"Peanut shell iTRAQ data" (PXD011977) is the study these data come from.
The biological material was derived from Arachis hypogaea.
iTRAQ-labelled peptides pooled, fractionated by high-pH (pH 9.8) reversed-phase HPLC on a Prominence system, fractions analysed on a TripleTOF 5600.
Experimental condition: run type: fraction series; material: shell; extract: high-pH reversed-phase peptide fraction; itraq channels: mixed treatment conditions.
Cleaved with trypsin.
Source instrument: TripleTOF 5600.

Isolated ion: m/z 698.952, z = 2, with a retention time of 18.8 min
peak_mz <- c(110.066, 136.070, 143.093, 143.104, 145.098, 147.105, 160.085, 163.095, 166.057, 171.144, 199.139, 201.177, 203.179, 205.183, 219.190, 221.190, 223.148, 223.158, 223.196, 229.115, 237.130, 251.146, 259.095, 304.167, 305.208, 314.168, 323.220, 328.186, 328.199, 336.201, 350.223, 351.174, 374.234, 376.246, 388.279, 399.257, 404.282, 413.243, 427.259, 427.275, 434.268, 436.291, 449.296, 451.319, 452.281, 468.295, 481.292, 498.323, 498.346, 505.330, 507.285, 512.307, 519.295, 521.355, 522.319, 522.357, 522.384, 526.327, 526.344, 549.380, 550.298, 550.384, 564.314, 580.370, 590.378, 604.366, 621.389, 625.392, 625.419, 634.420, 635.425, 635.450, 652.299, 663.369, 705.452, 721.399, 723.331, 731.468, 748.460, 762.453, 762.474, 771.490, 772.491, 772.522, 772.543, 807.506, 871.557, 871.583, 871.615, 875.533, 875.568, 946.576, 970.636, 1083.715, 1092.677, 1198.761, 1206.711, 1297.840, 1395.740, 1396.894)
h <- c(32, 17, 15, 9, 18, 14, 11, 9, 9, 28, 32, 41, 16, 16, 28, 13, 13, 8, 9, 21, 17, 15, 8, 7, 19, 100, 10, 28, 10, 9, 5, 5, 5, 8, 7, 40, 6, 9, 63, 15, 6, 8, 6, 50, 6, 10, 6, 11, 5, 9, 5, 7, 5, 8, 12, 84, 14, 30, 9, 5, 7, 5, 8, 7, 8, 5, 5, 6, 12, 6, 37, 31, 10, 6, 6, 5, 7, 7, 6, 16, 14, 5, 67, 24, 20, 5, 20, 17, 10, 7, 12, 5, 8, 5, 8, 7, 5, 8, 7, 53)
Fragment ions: 451.319 is y1 +K[iTRAQ8plex], 522.357 is y2 +A, 635.450 is y3 +I, 772.491 is y4 +H, 871.557 is y5 +V, 436.291 is y5++, 970.636 is y6 +V, 1083.715 is y7 +L, 1198.761 is y8 +D, 1297.840 is y9 +V, 314.168 is b3 +VVD, 427.259 is b4 +L, 526.327 is b5 +V, 625.392 is b6 +V, 762.453 is b7 +H, 875.533 is b8 +I, 946.576 is b9 +A, 505.330 is y2-NH3, 1396.894 is precursor, 328.186 is internal VDL, 336.201 is internal VVH
Proposed peptides: {"VVDLVVHIAK[iTRAQ8plex]": "99%"}
Elemental formula: C58[13C]7H113N16[15N]O16
Theoretical neutral mass: 1395.8756 Da
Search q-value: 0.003
Order not fixed by the main ion series: none